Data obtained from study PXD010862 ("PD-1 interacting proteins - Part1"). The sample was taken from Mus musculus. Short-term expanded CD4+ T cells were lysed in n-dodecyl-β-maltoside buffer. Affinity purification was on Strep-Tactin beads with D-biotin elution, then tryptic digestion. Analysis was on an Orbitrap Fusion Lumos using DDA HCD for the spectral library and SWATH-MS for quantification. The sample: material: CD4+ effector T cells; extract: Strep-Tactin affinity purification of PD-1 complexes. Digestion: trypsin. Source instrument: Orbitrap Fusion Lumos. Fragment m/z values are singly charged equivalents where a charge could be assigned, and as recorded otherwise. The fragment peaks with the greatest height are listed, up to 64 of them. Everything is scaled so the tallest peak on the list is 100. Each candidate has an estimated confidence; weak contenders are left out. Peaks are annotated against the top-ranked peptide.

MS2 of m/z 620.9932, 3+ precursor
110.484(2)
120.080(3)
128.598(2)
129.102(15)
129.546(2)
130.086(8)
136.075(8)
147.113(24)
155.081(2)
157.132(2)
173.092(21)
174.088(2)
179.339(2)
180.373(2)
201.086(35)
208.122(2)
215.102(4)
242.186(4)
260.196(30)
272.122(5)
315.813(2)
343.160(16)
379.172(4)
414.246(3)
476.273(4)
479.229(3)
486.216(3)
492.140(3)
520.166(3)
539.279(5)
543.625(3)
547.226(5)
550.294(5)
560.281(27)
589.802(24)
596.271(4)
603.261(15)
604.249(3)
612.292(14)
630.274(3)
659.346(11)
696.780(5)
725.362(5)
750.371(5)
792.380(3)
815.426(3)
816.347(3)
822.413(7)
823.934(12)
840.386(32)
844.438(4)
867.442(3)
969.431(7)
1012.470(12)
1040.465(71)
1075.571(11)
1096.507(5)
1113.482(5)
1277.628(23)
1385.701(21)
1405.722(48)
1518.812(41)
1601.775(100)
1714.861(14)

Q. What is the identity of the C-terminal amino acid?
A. Lysine (K)

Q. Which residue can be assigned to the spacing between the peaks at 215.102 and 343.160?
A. The observed gap, 128.058, agrees with the residue mass of glutamine (Q), 128.059.

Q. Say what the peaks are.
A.
- y1+, 147.11
- y2+, 260.20
- y4+, 476.27
- y9+, 1075.57
- y11+, 1277.63
- y12+, 1405.72
- y13+, 1518.81
- y14++, 823.93
- b2+, 215.10
- b3+, 343.16
- b12+, 1385.70
- b14+, 1601.78
- b15+, 1714.86
- y1-H2O+, 129.10
- y1-NH3+, 130.09
- y2-H2O+, 242.19
- y14-NH3++, 815.43
- b14-H2O++, 792.38

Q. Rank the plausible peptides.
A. VDQLKSDQSRLDSELK
Est. probability: 99%